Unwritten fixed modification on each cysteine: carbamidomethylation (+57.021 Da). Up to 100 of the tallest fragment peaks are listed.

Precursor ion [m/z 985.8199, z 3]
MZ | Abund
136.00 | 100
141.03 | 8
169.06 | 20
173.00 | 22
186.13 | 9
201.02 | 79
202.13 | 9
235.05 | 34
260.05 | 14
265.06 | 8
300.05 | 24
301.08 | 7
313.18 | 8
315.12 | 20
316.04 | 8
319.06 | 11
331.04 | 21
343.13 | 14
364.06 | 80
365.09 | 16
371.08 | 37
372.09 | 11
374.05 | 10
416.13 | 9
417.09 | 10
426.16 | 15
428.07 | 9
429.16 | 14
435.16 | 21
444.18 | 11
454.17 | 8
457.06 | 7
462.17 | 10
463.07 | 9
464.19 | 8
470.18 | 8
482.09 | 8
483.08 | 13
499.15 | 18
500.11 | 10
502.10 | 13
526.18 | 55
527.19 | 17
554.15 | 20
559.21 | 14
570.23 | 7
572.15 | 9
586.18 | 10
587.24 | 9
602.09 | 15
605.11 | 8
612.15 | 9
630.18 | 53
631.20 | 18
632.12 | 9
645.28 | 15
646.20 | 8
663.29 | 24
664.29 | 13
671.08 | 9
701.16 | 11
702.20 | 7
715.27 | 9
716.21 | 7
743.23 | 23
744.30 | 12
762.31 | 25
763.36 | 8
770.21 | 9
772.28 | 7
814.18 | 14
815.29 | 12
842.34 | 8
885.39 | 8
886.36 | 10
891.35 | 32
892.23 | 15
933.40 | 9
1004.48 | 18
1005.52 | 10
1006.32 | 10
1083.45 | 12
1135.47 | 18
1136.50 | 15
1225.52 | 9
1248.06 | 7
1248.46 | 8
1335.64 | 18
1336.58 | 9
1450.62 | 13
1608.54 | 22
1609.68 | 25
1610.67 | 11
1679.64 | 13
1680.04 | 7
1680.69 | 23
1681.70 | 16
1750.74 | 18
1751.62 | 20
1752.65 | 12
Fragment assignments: 315.12 y3 +PAK; 429.16 y4 +N; 526.18 y5 +P; 663.29 y6 +H; 762.31 y7 +V; 891.35 y8 +E; 1004.48 y9 +I; 1135.47 y10 +M; 1335.64 y12 +SL; 1450.62 y13 +D; 1750.74 y17; 201.02 b2 +AE; 364.06 b3 +Y; 645.28 y6-H2O; 173.00 a2; 435.16 a4; 1248.46 y11 or a13; 1679.64 y16 or a18; 136.00 Imm-Y; 365.09 b3 iso1; 527.19 y5 iso1; 664.29 y6 iso1; 763.36 y7 iso1; 892.23 y8 iso1; 1005.52 y9 iso1; 1136.50 y10 iso1; 1336.58 y12 iso1; 1751.62 y17 iso1
Interpretation: AEYVPAMAMGAIAAGTDSLMIEVHPNPAK
Confidence: very strong
Could also be: none
Error: +1.3 ppm | Share of listed intensity explained: 44% | Measured neutral mass: 2954.438 Da

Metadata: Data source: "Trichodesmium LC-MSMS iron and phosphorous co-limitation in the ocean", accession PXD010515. The sample under study is from Trichodesmium erythraeum IMS101. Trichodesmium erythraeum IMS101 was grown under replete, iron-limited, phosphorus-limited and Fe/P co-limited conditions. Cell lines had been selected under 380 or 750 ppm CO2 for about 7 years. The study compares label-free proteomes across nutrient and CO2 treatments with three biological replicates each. Sample details: strain: IMS101. The protein sample was treated with trypsin for digestion. Instrument | Orbitrap Fusion. Expect fragment mass errors of up to 0.5 m/z.